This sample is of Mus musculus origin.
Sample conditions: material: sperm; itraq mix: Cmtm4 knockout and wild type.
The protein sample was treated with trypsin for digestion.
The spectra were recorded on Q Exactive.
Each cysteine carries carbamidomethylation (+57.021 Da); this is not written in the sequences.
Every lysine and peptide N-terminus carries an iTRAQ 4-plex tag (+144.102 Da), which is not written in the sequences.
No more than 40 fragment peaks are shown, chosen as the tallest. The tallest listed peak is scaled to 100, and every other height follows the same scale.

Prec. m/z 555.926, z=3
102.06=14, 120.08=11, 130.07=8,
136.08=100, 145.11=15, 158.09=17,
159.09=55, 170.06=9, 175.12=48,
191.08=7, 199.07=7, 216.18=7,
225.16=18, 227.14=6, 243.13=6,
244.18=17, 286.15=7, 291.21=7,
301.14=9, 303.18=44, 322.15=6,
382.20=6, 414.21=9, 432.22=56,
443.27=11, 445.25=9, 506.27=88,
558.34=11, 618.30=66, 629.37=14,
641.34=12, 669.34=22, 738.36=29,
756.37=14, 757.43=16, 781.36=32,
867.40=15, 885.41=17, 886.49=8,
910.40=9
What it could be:
  VFDYSEYWEGAR, very high
Theoretical neutral mass: 1664.7593 Da
Share of listed intensity explained: 83%
Cleavages seen: 9 of 11
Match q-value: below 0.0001
Measured neutral mass: 1664.756 Da
Residues whose order the peaks leave open: F2-D3, G10-A11
Ions assigned: 175.12 y1+, 303.18 y3+, 432.22 y4+, 618.30 y5+, 781.36 y6+, 910.40 y7+, 244.18 b1+, 506.27 b3+, 669.34 b4+, 756.37 b5+, 885.41 b6+, 158.09 y1-NH3+, 286.15 y3-NH3+, 414.21 y4-H2O+, 301.14 y5-NH3++, 738.36 b5-H2O+, 867.40 b6-H2O+, 216.18 a1+, 641.34 a4+, 102.06 imm E, 120.08 imm F, 136.08 imm Y, 159.09 imm W, 145.11 cleaved tag